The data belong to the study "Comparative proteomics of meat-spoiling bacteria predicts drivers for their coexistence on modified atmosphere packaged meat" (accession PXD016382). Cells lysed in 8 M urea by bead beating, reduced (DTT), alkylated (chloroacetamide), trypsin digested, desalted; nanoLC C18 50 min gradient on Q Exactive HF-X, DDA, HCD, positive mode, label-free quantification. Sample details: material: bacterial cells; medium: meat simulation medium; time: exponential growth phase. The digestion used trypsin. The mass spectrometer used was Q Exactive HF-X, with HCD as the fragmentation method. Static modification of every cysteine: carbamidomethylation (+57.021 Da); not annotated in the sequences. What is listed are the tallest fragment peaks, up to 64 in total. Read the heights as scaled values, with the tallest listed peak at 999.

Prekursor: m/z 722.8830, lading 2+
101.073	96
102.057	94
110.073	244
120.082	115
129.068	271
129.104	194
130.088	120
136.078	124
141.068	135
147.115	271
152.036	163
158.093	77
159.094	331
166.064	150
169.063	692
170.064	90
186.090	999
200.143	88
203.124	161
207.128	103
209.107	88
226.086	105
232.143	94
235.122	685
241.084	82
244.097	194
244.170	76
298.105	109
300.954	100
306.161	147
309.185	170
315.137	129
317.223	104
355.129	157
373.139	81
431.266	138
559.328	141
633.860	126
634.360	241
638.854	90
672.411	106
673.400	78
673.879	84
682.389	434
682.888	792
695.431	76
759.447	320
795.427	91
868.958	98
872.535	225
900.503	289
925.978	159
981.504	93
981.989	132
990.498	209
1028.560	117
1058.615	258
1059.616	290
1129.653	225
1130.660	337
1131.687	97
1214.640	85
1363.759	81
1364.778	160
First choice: MVWQGNDAVVIGR, probability 0.60 / none of these, probability 0.40
Observed mass: 1443.751 Da
Annotated peaks: [(159.094, "imm. W"), (900.503, "y9"), (203.124, "a2"), (1028.560, "y10"), (232.143, "y2"), (1214.640, "y11"), (158.093, "y1-NH3")]